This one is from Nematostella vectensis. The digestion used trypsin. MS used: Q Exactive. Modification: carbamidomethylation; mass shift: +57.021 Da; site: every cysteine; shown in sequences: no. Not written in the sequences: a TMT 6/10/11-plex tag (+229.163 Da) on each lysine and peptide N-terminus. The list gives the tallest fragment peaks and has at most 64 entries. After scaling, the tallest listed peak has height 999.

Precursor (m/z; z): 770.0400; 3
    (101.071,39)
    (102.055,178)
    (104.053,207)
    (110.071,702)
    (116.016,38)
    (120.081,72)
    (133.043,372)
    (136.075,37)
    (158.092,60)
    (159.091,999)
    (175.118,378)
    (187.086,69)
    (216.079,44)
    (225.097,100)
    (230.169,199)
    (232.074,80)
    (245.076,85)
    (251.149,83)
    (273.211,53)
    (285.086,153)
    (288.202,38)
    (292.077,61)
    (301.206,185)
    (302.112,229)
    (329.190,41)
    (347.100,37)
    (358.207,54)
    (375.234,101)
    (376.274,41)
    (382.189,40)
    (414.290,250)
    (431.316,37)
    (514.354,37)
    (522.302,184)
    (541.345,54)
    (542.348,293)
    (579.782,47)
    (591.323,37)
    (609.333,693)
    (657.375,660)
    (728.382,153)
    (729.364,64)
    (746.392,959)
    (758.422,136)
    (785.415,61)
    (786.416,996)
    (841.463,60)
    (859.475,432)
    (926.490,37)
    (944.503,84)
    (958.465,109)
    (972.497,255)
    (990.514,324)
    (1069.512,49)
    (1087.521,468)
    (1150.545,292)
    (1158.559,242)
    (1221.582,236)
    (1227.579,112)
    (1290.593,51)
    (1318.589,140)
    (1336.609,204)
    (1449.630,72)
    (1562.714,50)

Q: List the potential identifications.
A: ALQDEWDACMLHSFSLR [very strong, 99%]

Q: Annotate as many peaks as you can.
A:
- immonium Q, 101.07
- immonium E, 102.06
- immonium M, 104.05
- immonium H, 110.07
- immonium F, 120.08
- immonium C(cam), 133.04
- y1-NH3, 158.09
- immonium W, 159.09
- y1, 175.12
- int. HS, 225.10
- intact tag, 230.17
- int. AC, 232.07
- int. DE, 245.08
- int. LH, 251.15
- a1, 273.21
- y2, 288.20
- int. CM, 292.08
- b1, 301.21
- int. WD, 302.11
- int. DAC, 347.10
- y3-NH3, 358.21
- y3, 375.23
- int. MLH, 382.19
- b2, 414.29
- a3, 514.35
- y4, 522.30
- b3, 542.35
- y5-H2O, 591.32
- y5, 609.33
- b4, 657.38
- y6-H2O, 728.38
- y6-NH3, 729.36
- y6, 746.39
- a5, 758.42
- b5, 786.42
- y7-H2O, 841.46
- y7, 859.48
- a6, 944.50
- b6, 972.50
- y8, 990.51
- b7-H2O, 1069.51
- b7, 1087.52
- y9, 1150.55
- b8, 1158.56
- y10, 1221.58
- a9, 1290.59
- b9, 1318.59
- y11, 1336.61
- b10, 1449.63
- b11, 1562.71